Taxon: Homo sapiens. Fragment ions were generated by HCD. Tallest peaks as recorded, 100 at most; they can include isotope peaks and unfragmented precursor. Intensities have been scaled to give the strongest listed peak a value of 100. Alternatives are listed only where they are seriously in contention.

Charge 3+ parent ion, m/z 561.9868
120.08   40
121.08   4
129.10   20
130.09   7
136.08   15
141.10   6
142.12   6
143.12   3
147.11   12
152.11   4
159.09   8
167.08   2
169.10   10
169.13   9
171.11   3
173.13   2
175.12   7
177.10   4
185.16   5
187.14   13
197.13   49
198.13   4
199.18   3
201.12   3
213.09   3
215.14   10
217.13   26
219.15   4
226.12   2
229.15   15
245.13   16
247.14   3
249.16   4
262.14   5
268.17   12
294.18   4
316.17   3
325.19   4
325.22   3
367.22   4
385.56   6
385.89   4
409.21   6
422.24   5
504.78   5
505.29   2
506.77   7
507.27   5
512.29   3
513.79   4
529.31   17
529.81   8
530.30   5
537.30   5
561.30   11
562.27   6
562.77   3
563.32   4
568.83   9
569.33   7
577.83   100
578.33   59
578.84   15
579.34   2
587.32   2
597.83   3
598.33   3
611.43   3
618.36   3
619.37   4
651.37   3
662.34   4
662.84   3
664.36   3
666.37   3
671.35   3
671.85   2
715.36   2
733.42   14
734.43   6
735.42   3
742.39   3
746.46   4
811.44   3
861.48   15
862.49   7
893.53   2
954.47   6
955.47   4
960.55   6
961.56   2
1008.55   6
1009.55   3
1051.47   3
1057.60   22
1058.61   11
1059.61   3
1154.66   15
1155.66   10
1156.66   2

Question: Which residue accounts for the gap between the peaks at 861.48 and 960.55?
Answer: For a gap of 99.07, the match is valine (V), with residue mass 99.07.

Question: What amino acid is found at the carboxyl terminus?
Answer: Residue: lysine (K).

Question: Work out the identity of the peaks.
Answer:
120.08  immonium F
121.08  immonium F isotope
129.10  y1-H2O
130.09  y1-NH3
141.10  int. AP-CO
147.11  y1
169.10  int. AP
187.14  a2
197.13  b2-H2O
198.13  b2-H2O isotope
215.14  b2
217.13  int. PF-CO
226.12  int. GAP
245.13  int. PF
262.14  y2
268.17  b3-H2O
294.18  int. PPV
316.17  int. APF
325.19  int. PVGA
325.22  int. PVK
367.22  y6^2+
409.21  y3
422.24  int. PPVGA
512.29  b5-H2O
529.31  y10^2+
529.81  y10^2+ isotope
537.30  y4
577.83  y11^2+
578.33  y11^2+ isotope
578.84  y11^2+ 2nd isotope
579.34  y11^2+ 3rd isotope
651.37  y12^2+
733.42  y6
734.43  y6 isotope
861.48  y8
862.49  y8 isotope
960.55  y9
961.56  y9 isotope
1057.60  y10
1058.61  y10 isotope
1059.61  y10 2nd isotope
1154.66  y11
1155.66  y11 isotope
1156.66  y11 2nd isotope

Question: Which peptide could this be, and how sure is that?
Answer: LTAPFPPVGAPVKFN[Deamidated]K
P(correct): 0.99

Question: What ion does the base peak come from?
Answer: It is y11^2+ at m/z 577.83: the last 11 residues (PPVGAPVKFNK), charge 2+.